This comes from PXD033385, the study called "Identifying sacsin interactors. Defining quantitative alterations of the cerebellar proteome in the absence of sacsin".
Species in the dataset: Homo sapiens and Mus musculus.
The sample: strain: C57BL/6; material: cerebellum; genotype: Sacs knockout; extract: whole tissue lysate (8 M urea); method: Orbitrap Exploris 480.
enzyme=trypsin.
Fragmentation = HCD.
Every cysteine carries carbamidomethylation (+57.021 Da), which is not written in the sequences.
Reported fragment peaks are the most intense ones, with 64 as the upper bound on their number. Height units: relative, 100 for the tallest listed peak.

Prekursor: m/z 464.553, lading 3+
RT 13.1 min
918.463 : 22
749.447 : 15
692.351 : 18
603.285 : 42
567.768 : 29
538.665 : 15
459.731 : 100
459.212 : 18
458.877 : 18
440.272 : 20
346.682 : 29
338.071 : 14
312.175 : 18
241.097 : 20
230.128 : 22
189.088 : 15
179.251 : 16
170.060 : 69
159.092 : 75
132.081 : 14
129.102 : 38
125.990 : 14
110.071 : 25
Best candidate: WASEPEHDHRK
Conf.: very strong
Modified residues: none | Backbone bonds with an ion: 5 of 10 | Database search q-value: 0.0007 | Observed mass: 1390.637 Da
Marked peaks:
y3 440.272
y5 692.351
y5²⁺ 346.682
y7²⁺ 459.731
y9²⁺ 567.768
y10²⁺ 603.285
y1-H2O 129.102
a2 230.128
precursor-NH3³⁺ 458.877
imm. H 110.071
imm. W 159.092
precursor-NH3³⁺ iso1 459.212